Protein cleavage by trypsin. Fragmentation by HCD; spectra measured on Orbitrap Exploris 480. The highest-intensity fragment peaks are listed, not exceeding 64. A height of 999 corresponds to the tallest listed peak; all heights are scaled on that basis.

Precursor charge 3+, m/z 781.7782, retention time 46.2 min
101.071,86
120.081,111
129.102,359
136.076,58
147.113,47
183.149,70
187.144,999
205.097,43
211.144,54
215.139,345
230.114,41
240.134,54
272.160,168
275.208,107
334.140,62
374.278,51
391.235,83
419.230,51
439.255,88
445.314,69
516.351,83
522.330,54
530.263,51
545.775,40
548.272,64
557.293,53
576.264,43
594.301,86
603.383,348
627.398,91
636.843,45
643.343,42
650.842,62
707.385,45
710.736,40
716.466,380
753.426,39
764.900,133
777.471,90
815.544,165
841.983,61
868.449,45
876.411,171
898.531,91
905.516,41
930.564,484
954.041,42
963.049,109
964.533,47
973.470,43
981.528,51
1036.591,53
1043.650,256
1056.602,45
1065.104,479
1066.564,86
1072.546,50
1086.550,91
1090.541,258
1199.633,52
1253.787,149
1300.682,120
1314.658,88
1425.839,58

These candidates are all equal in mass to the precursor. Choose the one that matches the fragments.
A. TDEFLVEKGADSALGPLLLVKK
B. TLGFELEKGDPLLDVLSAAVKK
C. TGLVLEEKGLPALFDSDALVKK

B; TLGFELEKGDPLLDVLSAAVKK. Count of matched b and y ions: 7 for A, 31 for B and 5 for C.

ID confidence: 0.99
Fragment ions:
120.081	imm. F
129.102	y1-H2O
147.113	y1
183.149	int. PL-CO
187.144	a2
205.097	int. GF
211.144	int. PL
215.139	b2
230.114	int. SAA
272.160	b3
275.208	y2
334.140	int. GFE
374.278	y3
391.235	a4
419.230	b4
439.255	int. DPLL
445.314	y4
516.351	y5
522.330	y10(2+)
530.263	b5-H2O
545.775	b10(2+)
548.272	b5
594.301	b11(2+)
603.383	y6
627.398	y12(2+)
643.343	b6-H2O
650.842	b12(2+)
707.385	b13(2+)
716.466	y7
764.900	b14(2+)
777.471	y15(2+)
815.544	y8
841.983	y16(2+)
898.531	y17(2+)
930.564	y9
954.041	y18-H2O(2+)
963.049	y18(2+)
1036.591	y19(2+)
1043.650	y10
1065.104	y20(2+)
1090.541	b10
1253.787	y12
1300.682	b12
1425.839	y14